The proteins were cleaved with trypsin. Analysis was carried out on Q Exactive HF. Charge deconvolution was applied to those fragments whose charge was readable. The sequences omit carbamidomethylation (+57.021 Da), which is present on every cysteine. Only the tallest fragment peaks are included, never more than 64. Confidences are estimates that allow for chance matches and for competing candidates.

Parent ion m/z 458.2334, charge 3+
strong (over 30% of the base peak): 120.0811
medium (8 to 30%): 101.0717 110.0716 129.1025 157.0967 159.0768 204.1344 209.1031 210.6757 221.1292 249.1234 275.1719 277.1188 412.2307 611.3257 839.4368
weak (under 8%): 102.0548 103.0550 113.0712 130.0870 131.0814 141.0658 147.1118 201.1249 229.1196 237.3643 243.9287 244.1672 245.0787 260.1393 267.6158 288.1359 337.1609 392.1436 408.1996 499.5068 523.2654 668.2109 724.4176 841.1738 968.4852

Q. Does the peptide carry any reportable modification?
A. Negative.

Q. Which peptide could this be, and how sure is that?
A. VGTFEDLAQHAGK
Conf.: 0.99

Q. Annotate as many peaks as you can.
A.
101.0717  immonium Q
102.0548  immonium E
110.0716  immonium H
120.0811  immonium F
129.1025  a2
130.0870  y1-NH3
131.0814  internal-GT-CO
141.0658  internal-GT-H2O
147.1118  y1
157.0967  b2
159.0768  internal-GT
201.1249  internal-DL-CO
204.1344  y2
209.1031  internal-HA
221.1292  internal-TF-CO
229.1196  internal-DL
245.0787  internal-ED
249.1234  internal-TF
275.1719  y3
277.1188  internal-FE
337.1609  internal-AQH
392.1436  internal-FED
408.1996  internal-AQHA
412.2307  y4
523.2654  y5-NH3
611.3257  y6
724.4176  y7
839.4368  y8
968.4852  y9

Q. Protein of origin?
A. Activator of osmoprotectant transporter (H16_B0976, Q0K2K7), residues 81 to 93.